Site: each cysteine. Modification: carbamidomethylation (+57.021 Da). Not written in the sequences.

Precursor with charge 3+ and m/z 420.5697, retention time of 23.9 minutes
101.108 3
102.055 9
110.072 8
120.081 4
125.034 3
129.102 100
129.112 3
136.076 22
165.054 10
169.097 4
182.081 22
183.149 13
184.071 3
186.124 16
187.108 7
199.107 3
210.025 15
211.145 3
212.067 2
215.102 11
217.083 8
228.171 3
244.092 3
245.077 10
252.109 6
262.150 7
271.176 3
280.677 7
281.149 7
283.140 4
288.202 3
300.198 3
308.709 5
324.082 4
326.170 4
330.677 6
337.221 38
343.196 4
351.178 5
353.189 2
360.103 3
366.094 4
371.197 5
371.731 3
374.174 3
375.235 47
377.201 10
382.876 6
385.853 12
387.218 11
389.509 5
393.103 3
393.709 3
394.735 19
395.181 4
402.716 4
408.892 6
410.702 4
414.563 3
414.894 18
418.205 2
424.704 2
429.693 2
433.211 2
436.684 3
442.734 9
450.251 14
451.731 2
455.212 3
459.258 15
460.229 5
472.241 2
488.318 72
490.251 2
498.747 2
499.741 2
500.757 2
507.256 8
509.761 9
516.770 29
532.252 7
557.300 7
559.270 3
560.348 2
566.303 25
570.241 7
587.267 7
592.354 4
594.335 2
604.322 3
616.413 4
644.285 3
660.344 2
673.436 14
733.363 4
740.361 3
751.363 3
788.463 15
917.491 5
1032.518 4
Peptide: KVDEN(deam)GKISRL (near certain, 99%)
PTMs: deamidation on N5; Chemical formula: C53H94N16O19; Calculated monoisotopic mass: 1258.6881 Da; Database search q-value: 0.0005; Protein: Ubiquitin-ribosomal protein eS31 fusion protein (RPS27A, P62979); Residues: 107-117; Protein's organism: Homo sapiens; Observed mass: 1258.687 Da
What each peak is:
488.318,y4
375.235,y3
337.221,y6++
516.770,y9++
566.303,y10++
394.735,y7++
414.894,prec-NH3+++
186.124,internal GK
788.463,y7
459.258,y8++
450.251,y8-H2O++
673.436,y6
215.102,internal VD
245.077,internal DE
102.055,imm(E)
217.083,internal DE-CO
557.300,y10-H2O++
587.267,b5
570.241,b5-NH3
187.108,internal VD-CO
308.709,y5++
917.491,y8
616.413,y5
1032.518,y9
326.170,b3-NH3
343.196,b3
101.108,a1
211.145,b2-NH3
129.112,imm(R)
300.198,y5-NH3++
414.563,prec-H2O+++
455.212,b4-NH3
360.103,internal DEN(deam)
644.285,b6
559.270,a5
288.202,y2
271.176,y2-NH3
228.171,b2
472.241,b4

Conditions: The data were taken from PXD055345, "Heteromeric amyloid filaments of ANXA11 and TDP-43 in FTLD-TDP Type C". The biological material was derived from Homo sapiens. Sample conditions: material: prefrontal cortex, sarkosyl-insoluble filament extract; clinical group: FTLD-TDP type C; extract: sarkosyl-insoluble, chymotrypsin digest; fraction: 1. The protein sample was treated with chymotrypsin for digestion. Tandem mass spectra were obtained on Q Exactive Plus by means of HCD fragmentation.